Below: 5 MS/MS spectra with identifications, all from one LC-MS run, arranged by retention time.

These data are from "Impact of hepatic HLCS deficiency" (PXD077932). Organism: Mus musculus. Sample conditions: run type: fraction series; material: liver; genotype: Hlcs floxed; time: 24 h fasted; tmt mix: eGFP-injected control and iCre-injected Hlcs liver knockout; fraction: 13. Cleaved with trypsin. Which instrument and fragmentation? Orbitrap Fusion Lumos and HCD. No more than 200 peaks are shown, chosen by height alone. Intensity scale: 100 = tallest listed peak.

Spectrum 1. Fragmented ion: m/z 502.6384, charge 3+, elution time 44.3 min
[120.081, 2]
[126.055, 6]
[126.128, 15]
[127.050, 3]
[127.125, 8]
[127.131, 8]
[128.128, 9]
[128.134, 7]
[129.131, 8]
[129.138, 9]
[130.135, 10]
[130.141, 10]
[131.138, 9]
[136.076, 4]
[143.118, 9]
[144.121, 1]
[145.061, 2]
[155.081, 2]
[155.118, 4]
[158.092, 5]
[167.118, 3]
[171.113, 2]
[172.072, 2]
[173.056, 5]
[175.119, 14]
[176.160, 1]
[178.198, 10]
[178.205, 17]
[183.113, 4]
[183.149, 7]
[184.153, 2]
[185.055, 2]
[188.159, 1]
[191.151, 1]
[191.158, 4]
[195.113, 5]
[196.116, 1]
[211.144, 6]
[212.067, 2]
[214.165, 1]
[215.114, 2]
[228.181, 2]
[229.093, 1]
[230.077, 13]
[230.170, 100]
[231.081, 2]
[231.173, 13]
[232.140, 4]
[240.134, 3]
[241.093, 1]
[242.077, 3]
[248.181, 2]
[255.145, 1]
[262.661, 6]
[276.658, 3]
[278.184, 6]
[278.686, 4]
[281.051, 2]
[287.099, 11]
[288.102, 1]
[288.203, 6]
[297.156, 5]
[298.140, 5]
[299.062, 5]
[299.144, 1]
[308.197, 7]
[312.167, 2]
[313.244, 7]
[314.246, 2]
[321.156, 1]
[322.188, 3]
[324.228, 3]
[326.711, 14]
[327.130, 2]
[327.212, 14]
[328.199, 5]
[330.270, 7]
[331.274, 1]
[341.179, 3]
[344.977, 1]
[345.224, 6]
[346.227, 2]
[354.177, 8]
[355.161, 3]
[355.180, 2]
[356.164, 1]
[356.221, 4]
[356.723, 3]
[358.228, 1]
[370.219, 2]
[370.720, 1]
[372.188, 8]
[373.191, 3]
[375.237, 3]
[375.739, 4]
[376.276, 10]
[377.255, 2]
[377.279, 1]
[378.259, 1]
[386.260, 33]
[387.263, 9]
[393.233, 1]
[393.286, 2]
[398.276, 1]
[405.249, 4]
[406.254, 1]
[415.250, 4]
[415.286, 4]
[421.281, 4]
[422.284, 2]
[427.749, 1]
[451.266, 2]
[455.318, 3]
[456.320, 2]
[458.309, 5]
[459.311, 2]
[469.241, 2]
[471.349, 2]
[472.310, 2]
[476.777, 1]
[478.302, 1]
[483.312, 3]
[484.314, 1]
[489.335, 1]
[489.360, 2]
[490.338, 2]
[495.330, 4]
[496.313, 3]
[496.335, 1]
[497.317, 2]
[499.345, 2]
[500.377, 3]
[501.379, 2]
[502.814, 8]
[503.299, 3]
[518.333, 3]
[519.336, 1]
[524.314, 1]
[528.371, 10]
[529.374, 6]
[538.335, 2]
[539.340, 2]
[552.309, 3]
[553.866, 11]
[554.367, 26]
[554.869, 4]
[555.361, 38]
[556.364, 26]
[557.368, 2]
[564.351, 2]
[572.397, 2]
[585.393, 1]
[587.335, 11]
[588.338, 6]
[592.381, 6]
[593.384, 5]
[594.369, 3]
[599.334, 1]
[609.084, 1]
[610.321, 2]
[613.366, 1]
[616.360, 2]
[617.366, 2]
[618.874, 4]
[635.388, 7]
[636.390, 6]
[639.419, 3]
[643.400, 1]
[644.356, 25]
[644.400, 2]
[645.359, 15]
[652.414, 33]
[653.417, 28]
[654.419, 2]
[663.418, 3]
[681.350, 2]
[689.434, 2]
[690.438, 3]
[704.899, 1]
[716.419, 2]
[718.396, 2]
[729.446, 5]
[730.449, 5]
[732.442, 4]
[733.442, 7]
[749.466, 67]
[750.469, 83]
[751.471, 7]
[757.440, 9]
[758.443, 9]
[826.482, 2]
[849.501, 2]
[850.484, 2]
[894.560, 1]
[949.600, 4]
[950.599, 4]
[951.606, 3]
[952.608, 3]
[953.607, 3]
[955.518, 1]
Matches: {"GGDGIK(+229.16)PPPIIGR": "99%"}
Peak identities: reporter ion (126.128), reporter ion (127.125), reporter ion (127.131), reporter ion (128.128), reporter ion (128.134), reporter ion (129.131), reporter ion (129.138), reporter ion (130.135), reporter ion (130.141), reporter ion (131.138), y1-NH3 (158.092), y1 (175.119), b3-H2O (212.067), y2-NH3 (215.114), b3 (230.077), whole tag (230.170), b3 M+1 (231.081), whole tag M+1 (231.173), y2 (232.140), y5^2 (278.184), y5^2 M+1 (278.686), b4 (287.099), b4 M+1 (288.102), internal PPI (308.197), internal PII (324.228), y6^2 (326.711), y3-H2O (327.212), y3-NH3 (328.199), y3 (345.224), y3 M+1 (346.227), b6-H2O^2 (370.219), b6-H2O^2 M+1 (370.720), y7^2 (375.237), internal PPPI (405.249), internal PPPI M+1 (406.254), internal PPII (421.281), b7^2 (427.749), y4 (458.309), y4 M+1 (459.311), internal PPIIG (478.302), internal PPPII (518.333), internal PPPII M+1 (519.336), internal GIK(+229.16) (528.371), internal GIK(+229.16) M+1 (529.374), y5-NH3 (538.335), y8^2 (553.866), y5 (555.361), y5 M+1 (556.364), y5 M+2 (557.368), y6-NH3 (635.388), y6-NH3 M+1 (636.390), internal DGIK(+229.16) (643.400), y6 (652.414), y6 M+1 (653.417), y6 M+2 (654.419), a6 (729.446), y7-NH3 (732.442), y7 (749.466), b6 (757.440), b6 M+1 (758.443)

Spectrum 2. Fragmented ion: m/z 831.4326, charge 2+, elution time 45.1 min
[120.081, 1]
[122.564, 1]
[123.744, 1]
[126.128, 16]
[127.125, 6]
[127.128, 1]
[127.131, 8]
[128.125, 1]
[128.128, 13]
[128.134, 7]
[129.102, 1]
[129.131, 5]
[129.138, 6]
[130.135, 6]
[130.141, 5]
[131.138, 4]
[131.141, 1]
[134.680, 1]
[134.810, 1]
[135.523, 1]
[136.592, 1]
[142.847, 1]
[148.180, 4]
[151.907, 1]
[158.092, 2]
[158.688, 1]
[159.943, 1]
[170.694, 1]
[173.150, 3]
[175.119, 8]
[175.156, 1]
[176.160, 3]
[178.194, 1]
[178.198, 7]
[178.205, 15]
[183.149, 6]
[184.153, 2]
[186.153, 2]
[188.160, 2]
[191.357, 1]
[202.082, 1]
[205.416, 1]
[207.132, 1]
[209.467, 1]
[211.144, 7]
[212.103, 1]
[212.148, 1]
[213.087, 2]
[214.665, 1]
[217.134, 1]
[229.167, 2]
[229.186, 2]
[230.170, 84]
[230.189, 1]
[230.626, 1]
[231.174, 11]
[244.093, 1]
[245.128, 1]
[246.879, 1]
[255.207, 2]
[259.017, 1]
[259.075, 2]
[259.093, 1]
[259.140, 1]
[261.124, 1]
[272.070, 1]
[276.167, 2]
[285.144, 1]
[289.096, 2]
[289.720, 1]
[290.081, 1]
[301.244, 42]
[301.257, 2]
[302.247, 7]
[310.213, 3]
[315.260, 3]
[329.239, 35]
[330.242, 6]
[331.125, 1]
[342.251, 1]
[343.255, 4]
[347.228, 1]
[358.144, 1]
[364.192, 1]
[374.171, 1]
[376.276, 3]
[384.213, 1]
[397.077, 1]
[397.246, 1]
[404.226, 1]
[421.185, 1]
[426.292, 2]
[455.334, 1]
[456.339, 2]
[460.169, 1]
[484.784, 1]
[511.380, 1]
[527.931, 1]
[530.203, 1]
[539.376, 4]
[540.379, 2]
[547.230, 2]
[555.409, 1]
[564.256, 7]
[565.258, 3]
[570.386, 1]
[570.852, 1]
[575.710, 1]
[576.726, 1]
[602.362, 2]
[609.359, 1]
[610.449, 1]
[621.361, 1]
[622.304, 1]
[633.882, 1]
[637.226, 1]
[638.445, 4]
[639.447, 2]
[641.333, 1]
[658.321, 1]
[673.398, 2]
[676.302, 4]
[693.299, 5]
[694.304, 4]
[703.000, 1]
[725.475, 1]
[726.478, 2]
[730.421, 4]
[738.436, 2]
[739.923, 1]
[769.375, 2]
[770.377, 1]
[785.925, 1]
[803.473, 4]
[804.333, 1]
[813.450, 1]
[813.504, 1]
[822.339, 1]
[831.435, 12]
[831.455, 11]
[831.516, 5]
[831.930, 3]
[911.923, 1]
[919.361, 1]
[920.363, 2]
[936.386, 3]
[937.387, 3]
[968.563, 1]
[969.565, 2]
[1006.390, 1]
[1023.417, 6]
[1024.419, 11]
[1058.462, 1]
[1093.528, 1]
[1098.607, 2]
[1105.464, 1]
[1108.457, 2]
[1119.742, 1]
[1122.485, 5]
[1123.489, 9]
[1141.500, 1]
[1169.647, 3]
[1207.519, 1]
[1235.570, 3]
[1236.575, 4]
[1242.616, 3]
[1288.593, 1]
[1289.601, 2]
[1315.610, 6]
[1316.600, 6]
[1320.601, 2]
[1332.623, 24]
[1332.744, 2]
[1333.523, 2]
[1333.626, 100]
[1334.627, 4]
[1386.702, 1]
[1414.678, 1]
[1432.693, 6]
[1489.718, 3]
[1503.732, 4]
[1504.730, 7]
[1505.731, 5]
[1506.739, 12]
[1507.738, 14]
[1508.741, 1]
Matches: {"(+229.16)-VPLVSNEEC(+57.02)QTR as its M+1 isotope": "99%"}
Peak identities: reporter ion (126.128), reporter ion (127.125), reporter ion (127.128), reporter ion (127.131), reporter ion (128.125), reporter ion (128.128), reporter ion (128.134), reporter ion (129.131), reporter ion (129.138), reporter ion (130.135), reporter ion (130.141), reporter ion (131.138), reporter ion (131.141), y1-NH3 (158.092), y1 (175.119), whole tag (230.170), whole tag M+1 (231.174), y2-NH3 (259.140), y2 (276.167), a1 (301.244), a1 M+1 (302.247), internal PLV (310.213), b1 (329.239), b1 M+1 (330.242), internal SNE (331.125), internal PLVS (397.246), y3 (404.226), b2 (426.292), internal SNEE (460.169), a3 (511.380), b3 (539.376), b3 M+1 (540.379), y4-NH3 (547.230), y4 (564.256), y4 M+1 (565.258), a4 (610.449), b4 (638.445), b4 M+1 (639.447), y5 (693.299), y5 M+1 (694.304), b5 (725.475), b5 M+1 (726.478), y6-H2O (804.333), y6 (822.339), y7-NH3 (919.361), y7-NH3 M+1 (920.363), y7 (936.386), y7 M+1 (937.387), b7 (968.563), b7 M+1 (969.565), y8-NH3 (1006.390), y8 (1023.417), y8 M+1 (1024.419), y9-NH3 (1105.464), y9 (1122.485), y9 M+1 (1123.489), y10 (1235.570), y10 M+1 (1236.575), y11 (1332.623), y11 M+1 (1333.626), y11 M+2 (1334.627)

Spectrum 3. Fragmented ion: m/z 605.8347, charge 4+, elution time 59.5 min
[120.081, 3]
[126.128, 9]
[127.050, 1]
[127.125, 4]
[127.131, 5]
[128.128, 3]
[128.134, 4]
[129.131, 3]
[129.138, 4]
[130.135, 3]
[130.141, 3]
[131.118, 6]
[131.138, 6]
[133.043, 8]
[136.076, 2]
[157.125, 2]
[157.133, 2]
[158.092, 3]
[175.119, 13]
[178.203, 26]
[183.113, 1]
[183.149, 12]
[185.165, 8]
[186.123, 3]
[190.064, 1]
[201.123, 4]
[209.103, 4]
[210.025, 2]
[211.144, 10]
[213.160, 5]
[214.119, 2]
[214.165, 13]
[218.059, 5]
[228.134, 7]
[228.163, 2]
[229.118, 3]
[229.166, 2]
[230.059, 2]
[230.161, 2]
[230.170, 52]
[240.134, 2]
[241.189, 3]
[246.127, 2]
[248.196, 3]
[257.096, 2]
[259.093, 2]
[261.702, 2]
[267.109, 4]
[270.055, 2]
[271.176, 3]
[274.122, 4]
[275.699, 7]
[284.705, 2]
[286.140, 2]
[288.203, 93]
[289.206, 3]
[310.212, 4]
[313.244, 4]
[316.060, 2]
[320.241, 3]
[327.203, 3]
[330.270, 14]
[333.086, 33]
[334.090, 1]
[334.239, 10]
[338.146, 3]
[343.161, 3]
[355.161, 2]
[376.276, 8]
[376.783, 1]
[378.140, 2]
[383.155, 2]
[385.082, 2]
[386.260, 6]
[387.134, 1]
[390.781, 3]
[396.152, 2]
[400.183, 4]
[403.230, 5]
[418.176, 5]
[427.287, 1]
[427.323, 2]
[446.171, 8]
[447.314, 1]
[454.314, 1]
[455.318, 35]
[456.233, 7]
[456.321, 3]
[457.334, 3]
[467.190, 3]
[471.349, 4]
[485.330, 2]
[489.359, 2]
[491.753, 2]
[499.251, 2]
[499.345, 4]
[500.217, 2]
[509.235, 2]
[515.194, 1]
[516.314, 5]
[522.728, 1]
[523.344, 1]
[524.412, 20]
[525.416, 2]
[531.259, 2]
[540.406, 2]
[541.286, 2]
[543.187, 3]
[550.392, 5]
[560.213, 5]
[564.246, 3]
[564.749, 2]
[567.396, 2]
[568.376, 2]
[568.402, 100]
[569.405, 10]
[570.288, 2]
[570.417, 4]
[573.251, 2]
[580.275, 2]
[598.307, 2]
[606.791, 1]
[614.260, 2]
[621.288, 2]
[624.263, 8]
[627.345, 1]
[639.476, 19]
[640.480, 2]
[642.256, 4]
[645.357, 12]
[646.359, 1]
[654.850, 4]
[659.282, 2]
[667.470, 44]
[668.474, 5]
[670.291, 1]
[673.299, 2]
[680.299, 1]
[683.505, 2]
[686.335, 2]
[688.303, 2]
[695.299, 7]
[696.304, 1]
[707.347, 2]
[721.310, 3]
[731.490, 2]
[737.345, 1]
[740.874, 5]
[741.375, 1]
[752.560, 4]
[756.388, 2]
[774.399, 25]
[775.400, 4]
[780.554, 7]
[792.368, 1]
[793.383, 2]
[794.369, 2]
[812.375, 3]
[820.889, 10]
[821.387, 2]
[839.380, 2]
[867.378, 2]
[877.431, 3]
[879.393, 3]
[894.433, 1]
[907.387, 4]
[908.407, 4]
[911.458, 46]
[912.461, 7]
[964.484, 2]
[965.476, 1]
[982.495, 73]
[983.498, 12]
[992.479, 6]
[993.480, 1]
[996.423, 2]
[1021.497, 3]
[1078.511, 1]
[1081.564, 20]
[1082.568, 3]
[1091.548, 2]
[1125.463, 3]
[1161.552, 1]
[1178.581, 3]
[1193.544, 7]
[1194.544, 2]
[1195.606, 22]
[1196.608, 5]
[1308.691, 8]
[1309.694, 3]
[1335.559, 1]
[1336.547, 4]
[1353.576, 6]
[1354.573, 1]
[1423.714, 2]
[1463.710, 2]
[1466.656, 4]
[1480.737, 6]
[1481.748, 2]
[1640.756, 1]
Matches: {"K(+229.16)PLVLC(+57.02)GDLNVAHEEIDLR": "99%"}
Peak identities: reporter ion (126.128), reporter ion (127.125), reporter ion (127.131), reporter ion (128.128), reporter ion (128.134), reporter ion (129.131), reporter ion (129.138), reporter ion (130.135), reporter ion (130.141), reporter ion (131.138), imm(C(cam)) (133.043), y1-NH3 (158.092), y1 (175.119), internal PL-CO (183.149), internal LV-CO (185.165), internal NV-CO (186.123), internal C(+57.02)G-CO (190.064), internal DL-CO (201.123), internal AH (209.103), internal PL (211.144), internal LV (213.160), internal NV (214.119), internal C(+57.02)G (218.059), internal LN (228.134), b2^2 (228.163), internal DL (229.118), whole tag (230.170), internal LC(+57.02)-CO (246.127), internal EE (259.093), internal HE (267.109), y2-NH3 (271.176), internal LC(+57.02) (274.122), b3-H2O^2 (275.699), b3^2 (284.705), internal GDL (286.140), y2 (288.203), y2 M+1 (289.206), internal PLV (310.212), internal LNV (327.203), a1 (330.270), internal C(+57.02)GD (333.086), internal C(+57.02)GD M+1 (334.090), b4^2 (334.239), internal AHE (338.146), internal DLN (343.161), internal HEE-H2O (378.140), b5^2 (390.781), internal HEE (396.152), internal GDLN (400.183), y3 (403.230), a2 (427.323), internal LC(+57.02)GD (446.171), b2 (455.318), y7^2 (456.233), b2 M+1 (456.321), internal AHEE (467.190), y8^2 (491.753), internal HEEI (509.235), y4 (516.314), a3 (540.406), y9^2 (541.286), b3-H2O (550.392), b3 (568.402), b3 M+1 (569.405), y10^2 (598.307), y5-H2O (627.345), a4 (639.476), a4 M+1 (640.480), y5 (645.357), y5 M+1 (646.359), y11^2 (654.850), b4 (667.470), b4 M+1 (668.474), y13^2 (740.874), y13^2 M+1 (741.375), a5 (752.560), y6-H2O (756.388), y6 (774.399), y6 M+1 (775.400), b5 (780.554), y14-NH3^2 (812.375), y14^2 (820.889), y14^2 M+1 (821.387), y15^2 (877.431), y7-NH3 (894.433), y7 (911.458), y7 M+1 (912.461), y8-H2O (964.484), y8-NH3 (965.476), y8 (982.495), y8 M+1 (983.498), y9 (1081.564), y9 M+1 (1082.568), y10-NH3 (1178.581), y10 (1195.606), y10 M+1 (1196.608), y11 (1308.691), y11 M+1 (1309.694), y12 (1423.714), y13-NH3 (1463.710), y13 (1480.737), y13 M+1 (1481.748), y14 (1640.756)

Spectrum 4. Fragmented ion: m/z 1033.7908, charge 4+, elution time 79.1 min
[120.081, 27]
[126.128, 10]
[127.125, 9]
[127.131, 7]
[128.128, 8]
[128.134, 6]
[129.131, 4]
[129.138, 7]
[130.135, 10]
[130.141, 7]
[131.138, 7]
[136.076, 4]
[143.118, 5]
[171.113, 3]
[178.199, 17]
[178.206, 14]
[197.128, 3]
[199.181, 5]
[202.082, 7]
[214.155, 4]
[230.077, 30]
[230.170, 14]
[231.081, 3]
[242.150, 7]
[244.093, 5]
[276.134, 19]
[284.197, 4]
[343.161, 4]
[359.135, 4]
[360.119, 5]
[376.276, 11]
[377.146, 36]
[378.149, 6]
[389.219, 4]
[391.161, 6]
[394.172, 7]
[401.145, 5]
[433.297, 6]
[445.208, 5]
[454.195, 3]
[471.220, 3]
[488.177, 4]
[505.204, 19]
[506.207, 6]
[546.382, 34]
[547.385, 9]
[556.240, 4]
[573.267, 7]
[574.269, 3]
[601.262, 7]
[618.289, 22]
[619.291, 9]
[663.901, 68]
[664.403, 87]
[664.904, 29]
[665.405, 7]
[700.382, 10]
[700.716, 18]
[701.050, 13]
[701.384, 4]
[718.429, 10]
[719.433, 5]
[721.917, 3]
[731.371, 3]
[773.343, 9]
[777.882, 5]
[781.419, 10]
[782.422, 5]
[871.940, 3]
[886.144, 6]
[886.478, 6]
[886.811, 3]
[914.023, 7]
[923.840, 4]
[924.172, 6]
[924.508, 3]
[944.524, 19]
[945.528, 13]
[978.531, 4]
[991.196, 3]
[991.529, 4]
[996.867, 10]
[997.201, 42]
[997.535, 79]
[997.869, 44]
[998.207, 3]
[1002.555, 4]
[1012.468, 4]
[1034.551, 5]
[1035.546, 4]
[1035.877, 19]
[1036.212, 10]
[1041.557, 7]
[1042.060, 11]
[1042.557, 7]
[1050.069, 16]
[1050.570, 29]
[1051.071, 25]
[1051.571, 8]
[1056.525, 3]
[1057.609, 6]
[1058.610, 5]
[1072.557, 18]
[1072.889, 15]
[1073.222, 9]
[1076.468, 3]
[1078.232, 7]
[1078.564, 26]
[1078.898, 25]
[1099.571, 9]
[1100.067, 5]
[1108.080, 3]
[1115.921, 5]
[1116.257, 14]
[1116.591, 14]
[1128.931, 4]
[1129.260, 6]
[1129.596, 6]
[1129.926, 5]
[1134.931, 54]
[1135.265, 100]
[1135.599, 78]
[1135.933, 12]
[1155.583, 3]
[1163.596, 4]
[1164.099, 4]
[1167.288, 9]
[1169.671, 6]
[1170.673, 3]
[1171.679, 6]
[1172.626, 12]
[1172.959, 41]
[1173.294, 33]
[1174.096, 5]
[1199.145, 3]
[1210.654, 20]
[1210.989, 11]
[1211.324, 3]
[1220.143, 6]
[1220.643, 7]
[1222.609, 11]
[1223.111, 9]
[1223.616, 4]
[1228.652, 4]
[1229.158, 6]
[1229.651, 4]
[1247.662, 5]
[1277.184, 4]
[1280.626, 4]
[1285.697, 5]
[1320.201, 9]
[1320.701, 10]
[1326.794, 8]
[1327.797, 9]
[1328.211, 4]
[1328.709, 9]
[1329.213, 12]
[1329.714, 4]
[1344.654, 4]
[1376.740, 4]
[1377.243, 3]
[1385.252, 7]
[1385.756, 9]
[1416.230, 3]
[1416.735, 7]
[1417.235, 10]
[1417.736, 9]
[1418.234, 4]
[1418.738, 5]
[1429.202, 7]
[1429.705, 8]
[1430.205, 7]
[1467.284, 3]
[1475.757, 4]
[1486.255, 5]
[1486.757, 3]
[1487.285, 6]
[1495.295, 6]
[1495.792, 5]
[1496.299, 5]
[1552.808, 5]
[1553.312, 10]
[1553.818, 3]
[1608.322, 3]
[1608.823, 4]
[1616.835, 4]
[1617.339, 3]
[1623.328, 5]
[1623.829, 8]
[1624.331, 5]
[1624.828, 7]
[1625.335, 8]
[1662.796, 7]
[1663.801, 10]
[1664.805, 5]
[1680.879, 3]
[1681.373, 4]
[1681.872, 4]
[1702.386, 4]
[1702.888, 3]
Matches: {"NDFQLIGIQDGYLSLLQDSGEVREDLRLPEGDLGK(+229.16)": "90%"}
Peak identities: imm(F) (120.081), reporter ion (126.128), reporter ion (127.125), reporter ion (127.131), reporter ion (128.128), reporter ion (128.134), reporter ion (129.131), reporter ion (129.138), reporter ion (130.135), reporter ion (130.141), reporter ion (131.138), imm(Y) (136.076), a2 (202.082), b2 (230.077), whole tag (230.170), b2 M+1 (231.081), internal LIG (284.197), internal GDLG (343.161), b3-H2O (359.135), b3-NH3 (360.119), y1 (376.276), b3 (377.146), b3 M+1 (378.149), internal FQL (389.219), internal DFQ (391.161), y2 (433.297), b4-NH3 (488.177), b4 (505.204), b4 M+1 (506.207), y3 (546.382), y3 M+1 (547.385), b5-NH3 (601.262), b5 (618.289), b5 M+1 (619.291), y10^2 (663.901), y10^2 M+1 (664.403), y10^2 M+2 (664.904), y10^2 M+3 (665.405), y17^3 (700.382), y17^3 M+1 (700.716), y17^3 M+2 (701.050), y17^3 M+3 (701.384), y5 (718.429), y5 M+1 (719.433), b6 (731.371), y7 (944.524), y7 M+1 (945.528), y25^3 (996.867), y17-NH3^2 (1041.557), y17-NH3^2 M+1 (1042.060), y17-NH3^2 M+2 (1042.557), y17^2 (1050.069), y17^2 M+1 (1050.570), y17^2 M+2 (1051.071), y17^2 M+3 (1051.571), y8 (1057.609), y8 M+1 (1058.610), y10 (1326.794), y10 M+1 (1327.797), y22^2 (1328.211), y22^2 M+1 (1328.709), y22^2 M+2 (1329.213), y22^2 M+3 (1329.714)

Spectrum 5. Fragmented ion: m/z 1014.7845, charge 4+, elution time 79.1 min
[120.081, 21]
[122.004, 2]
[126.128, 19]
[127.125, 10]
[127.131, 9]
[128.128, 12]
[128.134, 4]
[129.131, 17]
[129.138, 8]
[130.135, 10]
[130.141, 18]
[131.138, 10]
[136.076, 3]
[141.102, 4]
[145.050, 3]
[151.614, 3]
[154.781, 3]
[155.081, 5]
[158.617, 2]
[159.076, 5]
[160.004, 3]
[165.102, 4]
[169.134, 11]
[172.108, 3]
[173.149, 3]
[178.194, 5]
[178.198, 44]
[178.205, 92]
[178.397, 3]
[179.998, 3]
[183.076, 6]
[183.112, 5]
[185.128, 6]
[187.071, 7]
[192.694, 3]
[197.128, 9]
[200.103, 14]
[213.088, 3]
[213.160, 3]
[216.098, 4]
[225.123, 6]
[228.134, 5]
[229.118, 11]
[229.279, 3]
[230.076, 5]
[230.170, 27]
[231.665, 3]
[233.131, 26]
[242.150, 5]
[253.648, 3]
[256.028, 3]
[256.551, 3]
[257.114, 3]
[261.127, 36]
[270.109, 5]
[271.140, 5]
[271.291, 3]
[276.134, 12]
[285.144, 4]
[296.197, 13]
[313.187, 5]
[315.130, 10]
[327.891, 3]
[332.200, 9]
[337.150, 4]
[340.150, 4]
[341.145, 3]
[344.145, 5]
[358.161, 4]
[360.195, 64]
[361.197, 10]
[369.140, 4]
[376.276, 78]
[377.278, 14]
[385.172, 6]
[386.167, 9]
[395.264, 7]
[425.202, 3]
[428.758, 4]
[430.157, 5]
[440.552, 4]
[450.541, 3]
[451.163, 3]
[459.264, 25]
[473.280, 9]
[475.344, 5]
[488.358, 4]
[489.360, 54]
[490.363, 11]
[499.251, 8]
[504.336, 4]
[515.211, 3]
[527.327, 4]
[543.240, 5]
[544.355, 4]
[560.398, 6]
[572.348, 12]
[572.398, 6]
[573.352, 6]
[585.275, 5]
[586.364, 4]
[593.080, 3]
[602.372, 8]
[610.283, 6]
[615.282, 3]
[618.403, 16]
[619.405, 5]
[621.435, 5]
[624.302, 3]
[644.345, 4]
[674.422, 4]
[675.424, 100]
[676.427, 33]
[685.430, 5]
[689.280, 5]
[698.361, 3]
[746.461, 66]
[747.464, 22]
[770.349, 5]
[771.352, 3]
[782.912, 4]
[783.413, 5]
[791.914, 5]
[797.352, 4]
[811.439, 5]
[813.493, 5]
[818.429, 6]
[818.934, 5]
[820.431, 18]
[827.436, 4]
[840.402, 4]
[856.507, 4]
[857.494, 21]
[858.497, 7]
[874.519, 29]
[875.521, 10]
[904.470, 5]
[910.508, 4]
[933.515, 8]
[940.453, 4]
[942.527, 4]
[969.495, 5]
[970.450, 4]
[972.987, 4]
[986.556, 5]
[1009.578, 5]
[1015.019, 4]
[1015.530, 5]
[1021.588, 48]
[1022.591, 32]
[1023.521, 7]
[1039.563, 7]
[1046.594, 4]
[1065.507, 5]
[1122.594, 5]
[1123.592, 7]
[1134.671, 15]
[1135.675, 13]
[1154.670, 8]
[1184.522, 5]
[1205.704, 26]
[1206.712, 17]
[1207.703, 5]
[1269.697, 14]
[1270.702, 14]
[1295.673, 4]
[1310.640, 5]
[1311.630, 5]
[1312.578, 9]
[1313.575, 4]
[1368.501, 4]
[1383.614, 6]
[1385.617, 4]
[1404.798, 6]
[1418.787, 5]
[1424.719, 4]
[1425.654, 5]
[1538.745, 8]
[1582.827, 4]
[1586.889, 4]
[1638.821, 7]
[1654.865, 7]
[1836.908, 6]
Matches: {"M(+15.99)LVVLLQANRDPDTAIDDAQVELDAQALFQAGELK(+229.16)": "99%"}
Peak identities: imm(F) (120.081), reporter ion (126.128), reporter ion (127.125), reporter ion (127.131), reporter ion (128.128), reporter ion (128.134), reporter ion (129.131), reporter ion (129.138), reporter ion (130.135), reporter ion (130.141), reporter ion (131.138), internal DA-CO (159.076), internal QA-CO (172.108), internal AI (185.128), internal DA (187.071), b2-CH4SO (197.128), internal QA (200.103), internal DP (213.088), internal LV (213.160), internal QV (228.134), internal ID (229.118), whole tag (230.170), a2 (233.131), internal LQ (242.150), b2 (261.127), internal AQA (271.140), internal FQ (276.134), b3-CH4SO (296.197), internal LQA (313.187), internal DAQ (315.130), a3 (332.200), internal ELD-H2O (340.150), internal IDD (344.145), internal ELD (358.161), b3 (360.195), b3 M+1 (361.197), y1 (376.276), y1 M+1 (377.278), internal PDTA (385.172), internal DAQA (386.167), b4-CH4SO (395.264), y6-H2O^2 (428.758), internal DDAQ (430.157), b4 (459.264), y2 (489.360), y2 M+1 (490.363), a5 (544.355), b5 (572.348), b5 M+1 (573.352), y3 (618.403), y3 M+1 (619.405), b6-CH4SO (621.435), y4 (675.424), y4 M+1 (676.427), b6 (685.430), y5 (746.461), y5 M+1 (747.464), b14-H2O^2 (782.912), b14-H2O^2 M+1 (783.413), b14^2 (791.914), b7 (813.493), b15-H2O^2 (818.429), b15-H2O^2 M+1 (818.934), b15^2 (827.436), y6-H2O (856.507), y6-NH3 (857.494), y6-NH3 M+1 (858.497), y6 (874.519), y6 M+1 (875.521), y7 (1021.588), y7 M+1 (1022.591), y8 (1134.671), y8 M+1 (1135.675), b10 (1154.670), y9 (1205.704), y9 M+1 (1206.712), b11 (1269.697), b11 M+1 (1270.702), y11 (1404.798), b14 (1582.827)